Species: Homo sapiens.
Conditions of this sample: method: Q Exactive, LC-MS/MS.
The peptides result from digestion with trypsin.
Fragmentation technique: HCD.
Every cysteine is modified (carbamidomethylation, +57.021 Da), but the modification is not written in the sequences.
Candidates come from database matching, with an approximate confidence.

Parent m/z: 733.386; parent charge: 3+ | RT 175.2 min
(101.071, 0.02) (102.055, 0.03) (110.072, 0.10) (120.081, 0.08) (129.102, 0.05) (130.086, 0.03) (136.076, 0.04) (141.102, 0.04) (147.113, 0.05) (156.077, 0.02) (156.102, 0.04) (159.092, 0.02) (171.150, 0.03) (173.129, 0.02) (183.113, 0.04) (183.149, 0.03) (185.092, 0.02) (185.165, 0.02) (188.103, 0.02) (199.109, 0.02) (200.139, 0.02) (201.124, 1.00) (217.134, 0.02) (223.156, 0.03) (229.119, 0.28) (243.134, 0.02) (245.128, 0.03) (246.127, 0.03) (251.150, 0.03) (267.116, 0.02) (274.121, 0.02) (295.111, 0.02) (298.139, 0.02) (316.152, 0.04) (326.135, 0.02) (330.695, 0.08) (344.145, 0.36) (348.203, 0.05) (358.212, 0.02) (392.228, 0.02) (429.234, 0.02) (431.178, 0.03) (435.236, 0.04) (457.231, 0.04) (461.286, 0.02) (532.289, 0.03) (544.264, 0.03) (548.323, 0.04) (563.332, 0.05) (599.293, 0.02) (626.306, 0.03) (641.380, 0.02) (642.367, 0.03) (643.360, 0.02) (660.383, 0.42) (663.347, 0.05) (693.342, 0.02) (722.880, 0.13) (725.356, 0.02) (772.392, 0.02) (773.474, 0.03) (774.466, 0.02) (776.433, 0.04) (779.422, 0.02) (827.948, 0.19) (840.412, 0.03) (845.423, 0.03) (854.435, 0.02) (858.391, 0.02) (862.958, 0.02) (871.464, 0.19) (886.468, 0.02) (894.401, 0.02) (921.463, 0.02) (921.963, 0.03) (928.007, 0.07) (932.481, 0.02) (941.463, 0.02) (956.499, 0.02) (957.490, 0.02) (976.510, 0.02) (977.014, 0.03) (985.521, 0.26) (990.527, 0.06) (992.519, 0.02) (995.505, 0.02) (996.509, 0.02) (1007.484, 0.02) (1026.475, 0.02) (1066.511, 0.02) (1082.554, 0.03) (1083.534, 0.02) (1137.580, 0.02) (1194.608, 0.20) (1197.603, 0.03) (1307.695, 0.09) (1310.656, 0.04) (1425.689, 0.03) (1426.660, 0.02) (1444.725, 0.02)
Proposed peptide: DIDLSPIHIGFGCIPPRYK
Confidence: near certain
Elemental formula: C101H156N26O27S
Calculated monoisotopic mass: 2197.1354 Da
Share of listed intensity explained: 76%
Cleavages seen: 14 of 18
From protein: Cytochrome P450 2E1 (CYP2E1, P05181)
Protein positions: 468-486
Taxon: Homo sapiens
Observed mass: 2197.136 Da
Peak annotations: 110.072 immonium H; 120.081 immonium F; 129.102 y1-H2O; 130.086 y1-NH3; 136.076 immonium Y; 147.113 y1; 185.092 internal SP; 201.124 a2; 223.156 internal IH-CO; 229.119 b2; 246.127 internal CI-CO; 251.150 internal IH; 274.121 internal CI; 316.152 a3; 326.135 b3-H2O; 330.695 y5^2+; 344.145 b3; 348.203 internal PIH; 429.234 a4; 435.236 internal SPIH; 457.231 b4; 461.286 internal PIHI; 544.264 b5; 563.332 y4; 643.360 y5-NH3; 660.383 y5; 722.880 y12^2+; 773.474 y6; 779.422 y13^2+; 827.948 y14^2+; 862.958 y15-NH3^2+; 871.464 y15^2+; 928.007 y16^2+; 976.510 y17-H2O^2+; 977.014 y17-NH3^2+; 985.521 y17^2+; 990.527 y8; 1137.580 y9; 1194.608 y10; 1307.695 y11; 1425.689 b13